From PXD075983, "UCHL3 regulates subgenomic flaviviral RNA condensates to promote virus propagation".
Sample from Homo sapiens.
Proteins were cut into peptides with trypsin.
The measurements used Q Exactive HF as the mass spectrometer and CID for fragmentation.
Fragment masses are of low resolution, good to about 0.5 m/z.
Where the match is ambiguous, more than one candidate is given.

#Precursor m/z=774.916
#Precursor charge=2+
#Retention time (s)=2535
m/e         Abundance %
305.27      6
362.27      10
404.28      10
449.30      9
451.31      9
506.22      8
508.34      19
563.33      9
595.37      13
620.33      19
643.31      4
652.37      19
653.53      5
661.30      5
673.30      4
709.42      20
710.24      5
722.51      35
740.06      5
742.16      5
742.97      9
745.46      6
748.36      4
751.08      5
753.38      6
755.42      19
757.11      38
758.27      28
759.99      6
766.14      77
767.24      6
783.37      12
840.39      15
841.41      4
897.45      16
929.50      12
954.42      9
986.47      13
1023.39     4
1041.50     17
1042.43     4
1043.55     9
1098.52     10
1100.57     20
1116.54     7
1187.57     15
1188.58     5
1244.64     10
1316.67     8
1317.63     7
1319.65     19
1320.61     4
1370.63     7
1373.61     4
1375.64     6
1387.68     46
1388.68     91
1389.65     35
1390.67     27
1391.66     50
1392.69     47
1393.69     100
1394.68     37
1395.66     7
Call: [TMTpro]-GSGGGYGGGSGK[TMTpro], confident, 99%
Modified residues: a TMTpro tag on the N-terminus and a TMTpro tag on K12
Formula: C53[13C]14H107N15[15N]4O22
Bond coverage: 11 of 11
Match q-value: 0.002
Source protein: Keratin, type I cytoskeletal 9 (KRT9, P35527)
Precursor neutral mass: 1547.817 Da
Order taken from the database: none
Matched peaks: 766.14 -> p-H2O^2+, 709.42 -> y5, 1100.57 -> y10, 508.34 -> y2, 620.33 -> b5, 652.37 -> y4, 755.42 -> a6, 1041.50 -> b10, 897.45 -> b8, 840.39 -> b7, 1187.57 -> y11, 986.47 -> y8, 595.37 -> y3, 929.50 -> y7, 783.37 -> b6, 1098.52 -> b11, 362.27 -> b1, 954.42 -> b9, 451.31 -> y1, 449.30 -> b2, 563.33 -> b4, 1043.55 -> y9, 506.22 -> b3, 710.24 -> y5 13C, 1188.58 -> y11 13C, 653.53 -> y4 13C, 1042.43 -> b10 13C, 1023.39 -> b10-H2O, 841.41 -> b7 13C, 748.36 -> y6-H2O